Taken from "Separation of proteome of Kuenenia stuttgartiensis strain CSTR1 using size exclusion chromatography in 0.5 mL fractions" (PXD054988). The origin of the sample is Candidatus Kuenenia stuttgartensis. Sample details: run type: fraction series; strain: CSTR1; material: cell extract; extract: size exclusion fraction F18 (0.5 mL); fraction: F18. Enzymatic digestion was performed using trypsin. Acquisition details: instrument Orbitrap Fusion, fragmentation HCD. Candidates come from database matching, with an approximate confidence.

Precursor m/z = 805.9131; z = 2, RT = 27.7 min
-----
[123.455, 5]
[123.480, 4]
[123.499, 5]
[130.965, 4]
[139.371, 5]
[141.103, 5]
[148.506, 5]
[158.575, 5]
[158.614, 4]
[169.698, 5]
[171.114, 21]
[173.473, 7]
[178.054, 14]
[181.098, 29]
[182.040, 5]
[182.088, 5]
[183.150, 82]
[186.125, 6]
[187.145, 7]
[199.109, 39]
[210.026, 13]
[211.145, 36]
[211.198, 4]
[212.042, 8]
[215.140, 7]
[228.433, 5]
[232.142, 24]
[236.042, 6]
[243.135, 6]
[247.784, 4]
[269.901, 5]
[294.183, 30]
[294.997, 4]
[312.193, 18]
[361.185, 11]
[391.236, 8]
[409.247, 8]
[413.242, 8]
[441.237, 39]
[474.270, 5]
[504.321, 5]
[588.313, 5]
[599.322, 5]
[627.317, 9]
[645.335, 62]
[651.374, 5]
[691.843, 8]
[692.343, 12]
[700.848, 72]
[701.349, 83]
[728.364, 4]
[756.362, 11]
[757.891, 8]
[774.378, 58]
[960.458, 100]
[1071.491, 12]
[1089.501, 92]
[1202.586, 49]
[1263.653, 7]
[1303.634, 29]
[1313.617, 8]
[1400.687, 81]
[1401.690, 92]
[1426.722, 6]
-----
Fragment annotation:
232.14,y2 +GR
361.19,y3 +E
474.27,y4 +I
588.31,y5 +N
645.34,y6 +G
774.38,y7 +E
960.46,y8 +W
1089.50,y9 +E
1202.59,y10 +I
1303.63,y11 +T
1400.69,y12 +P
700.85,y12 2+
211.15,b2 +PL
409.25,b4 +PT
651.37,b6 +IE
756.36,y7-H2O
1071.49,y9-H2O
691.84,y12-H2O 2+
391.24,b4-H2O
504.32,b5-H2O
183.15,a2
171.11,internal-PT-CO
181.10,internal-PT-H2O
187.15,internal-TI-CO
199.11,internal-PT
215.14,internal-TI
243.14,internal-IE
294.18,internal-LPT-H2O
312.19,internal-LPT
441.24,internal-PTIE
627.32,internal-PTIEW
692.34,y12-H2O 2+ isotope
701.35,y12 2+ isotope
1401.69,y12 isotope
Putative peptide: PLPTIEWEGNIEGR
Match probability: 0.99
Calculated mass: 1609.8100 Da; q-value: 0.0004; Protein's organism: Kuenenia stuttgartiensis; Precursor neutral mass: 1609.812 Da; Order not fixed by the main ion series: P1-L2, G13-R14